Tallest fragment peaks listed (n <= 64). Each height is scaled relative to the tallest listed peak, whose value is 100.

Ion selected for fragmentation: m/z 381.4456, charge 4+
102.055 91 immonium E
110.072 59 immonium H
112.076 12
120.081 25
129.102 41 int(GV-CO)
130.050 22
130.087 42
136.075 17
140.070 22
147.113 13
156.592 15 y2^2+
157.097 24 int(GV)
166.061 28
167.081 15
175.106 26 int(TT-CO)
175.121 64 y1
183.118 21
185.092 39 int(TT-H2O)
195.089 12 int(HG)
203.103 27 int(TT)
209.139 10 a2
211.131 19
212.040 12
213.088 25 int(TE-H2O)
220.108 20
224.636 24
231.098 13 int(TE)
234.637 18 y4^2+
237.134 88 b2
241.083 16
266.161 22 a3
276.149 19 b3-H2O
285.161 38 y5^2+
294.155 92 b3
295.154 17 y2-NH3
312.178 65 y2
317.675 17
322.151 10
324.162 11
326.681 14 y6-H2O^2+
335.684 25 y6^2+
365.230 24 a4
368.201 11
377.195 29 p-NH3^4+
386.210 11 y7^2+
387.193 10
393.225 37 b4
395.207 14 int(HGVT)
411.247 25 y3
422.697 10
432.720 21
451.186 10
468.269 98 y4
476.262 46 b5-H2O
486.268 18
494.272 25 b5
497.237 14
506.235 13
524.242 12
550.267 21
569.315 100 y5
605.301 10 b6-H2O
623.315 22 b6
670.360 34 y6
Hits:
1) VHGVTEETTTGVHR [99%]
Modifications: none; Formula: C63H103N21O23; Monoisotopic mass: 1521.7536 Da; Explained intensity: 73%; Backbone bonds with an ion: 12 of 13; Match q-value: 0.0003; Order not shown by the fragments: V1-H2

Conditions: The peptides result from digestion with trypsin.